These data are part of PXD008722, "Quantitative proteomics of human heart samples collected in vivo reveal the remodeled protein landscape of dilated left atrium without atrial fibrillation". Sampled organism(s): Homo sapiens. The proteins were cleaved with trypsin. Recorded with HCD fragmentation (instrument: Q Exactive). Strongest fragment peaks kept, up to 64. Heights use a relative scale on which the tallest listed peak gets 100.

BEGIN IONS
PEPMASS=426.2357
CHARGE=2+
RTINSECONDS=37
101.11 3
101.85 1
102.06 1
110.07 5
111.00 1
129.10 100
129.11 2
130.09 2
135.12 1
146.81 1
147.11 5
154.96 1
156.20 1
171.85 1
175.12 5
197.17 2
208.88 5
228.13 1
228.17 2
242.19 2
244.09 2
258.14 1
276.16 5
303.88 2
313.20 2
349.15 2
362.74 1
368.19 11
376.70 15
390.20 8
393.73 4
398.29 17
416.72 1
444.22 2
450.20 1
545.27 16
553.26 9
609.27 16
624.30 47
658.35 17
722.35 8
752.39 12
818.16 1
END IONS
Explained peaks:
y1 +K	147.11
y2 +E	276.16
y3 +N	390.20
y4 +Y	553.26
y5 +A	624.30
y6 +K	752.39
y6^2+	376.70
b2 +VK	228.17
y1-H2O	129.10
y1-NH3	130.09
y2-H2O	258.14
y6-NH3^2+	368.19
internal-AYN	349.15
K immonium	101.11
E immonium	102.06
Peptide call: VKAYNEK (confidence 0.99)
Modified residues: none
Molecular formula: C38H62N10O12
Matched intensity: 65%
Source protein: Titin (TTN, Q8WZ42)
Species: Homo sapiens
Neutral mass: 850.457 Da
Order not fixed by the main ion series: none